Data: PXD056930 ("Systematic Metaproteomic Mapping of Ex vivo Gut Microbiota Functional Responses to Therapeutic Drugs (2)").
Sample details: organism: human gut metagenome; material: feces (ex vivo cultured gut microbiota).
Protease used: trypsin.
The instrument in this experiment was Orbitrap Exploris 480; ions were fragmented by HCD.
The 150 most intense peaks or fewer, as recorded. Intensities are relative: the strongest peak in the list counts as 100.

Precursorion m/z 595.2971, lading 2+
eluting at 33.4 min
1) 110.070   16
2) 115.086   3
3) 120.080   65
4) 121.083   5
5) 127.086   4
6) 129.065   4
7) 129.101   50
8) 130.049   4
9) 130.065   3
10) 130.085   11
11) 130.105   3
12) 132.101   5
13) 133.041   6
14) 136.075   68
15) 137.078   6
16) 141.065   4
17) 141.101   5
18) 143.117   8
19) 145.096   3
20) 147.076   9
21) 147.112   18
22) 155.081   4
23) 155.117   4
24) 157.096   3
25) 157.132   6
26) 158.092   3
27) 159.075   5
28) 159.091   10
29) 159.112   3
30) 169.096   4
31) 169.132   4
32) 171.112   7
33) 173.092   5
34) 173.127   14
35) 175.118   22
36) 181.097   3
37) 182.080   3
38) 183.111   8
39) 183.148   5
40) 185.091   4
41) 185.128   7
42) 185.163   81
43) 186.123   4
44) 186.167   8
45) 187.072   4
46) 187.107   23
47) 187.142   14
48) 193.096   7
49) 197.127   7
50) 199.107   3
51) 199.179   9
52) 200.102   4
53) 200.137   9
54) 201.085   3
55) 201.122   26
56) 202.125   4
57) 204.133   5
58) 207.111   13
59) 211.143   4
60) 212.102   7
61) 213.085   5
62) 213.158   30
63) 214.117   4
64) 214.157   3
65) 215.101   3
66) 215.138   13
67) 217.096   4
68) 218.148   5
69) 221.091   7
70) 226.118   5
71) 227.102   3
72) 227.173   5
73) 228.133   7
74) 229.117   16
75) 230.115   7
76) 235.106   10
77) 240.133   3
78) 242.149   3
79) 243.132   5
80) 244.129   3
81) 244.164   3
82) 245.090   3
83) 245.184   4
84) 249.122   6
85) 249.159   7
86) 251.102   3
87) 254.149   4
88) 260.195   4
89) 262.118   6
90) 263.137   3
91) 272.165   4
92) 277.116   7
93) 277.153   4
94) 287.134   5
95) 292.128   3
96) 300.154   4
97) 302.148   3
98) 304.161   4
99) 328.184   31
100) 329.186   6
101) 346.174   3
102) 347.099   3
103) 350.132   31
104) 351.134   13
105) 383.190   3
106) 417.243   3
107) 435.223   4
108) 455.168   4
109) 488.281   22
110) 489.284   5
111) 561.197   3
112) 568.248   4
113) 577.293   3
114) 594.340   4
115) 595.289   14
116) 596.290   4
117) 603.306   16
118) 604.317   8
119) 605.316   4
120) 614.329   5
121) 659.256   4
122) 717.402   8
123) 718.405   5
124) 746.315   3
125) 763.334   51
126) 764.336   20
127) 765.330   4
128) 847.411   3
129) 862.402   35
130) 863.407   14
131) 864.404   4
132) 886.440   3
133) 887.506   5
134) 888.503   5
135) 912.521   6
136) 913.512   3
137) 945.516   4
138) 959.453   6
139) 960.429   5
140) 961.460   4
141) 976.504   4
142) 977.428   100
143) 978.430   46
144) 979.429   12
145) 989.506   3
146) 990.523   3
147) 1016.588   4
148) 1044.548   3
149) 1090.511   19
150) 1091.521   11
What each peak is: 175.12 (y1 +R) | 304.16 (y2 +E) | 417.24 (y3 +L) | 488.28 (y4 +A) | 603.31 (y5 +D) | 763.33 (y6 +C[Carbamidomethyl]) | 862.40 (y7 +V) | 977.43 (y8 +D) | 1090.51 (y9 +L) | 213.16 (b2 +VL) | 328.18 (b3 +D) | 158.09 (y1-17) | 287.13 (y2-17) | 746.32 (y6-17) | 185.16 (a2) | 595.29 (prec^2) | 300.15 (int. DAL) | 347.10 (int. C[Carbamidomethyl]DA) | 133.04 (Imm-C(cam)) | 186.17 (a2 13C) | 329.19 (b3 13C) | 489.28 (y4 13C) | 764.34 (y6 13C) | 863.41 (y7 13C) | 864.40 (y7 13C2) | 978.43 (y8 13C) | 979.43 (y8 13C2) | 1091.52 (y9 13C)
Interpretation: VLDVC[Carbamidomethyl]DALER (confidence 99%)
PTMs: carbamidomethylation on C5 | Theoretical neutral mass: 1188.5809 Da | Mass error: -1.0 ppm | Explained intensity: 39% | Bond coverage: 9 of 9 | Observed mass: 1188.580 Da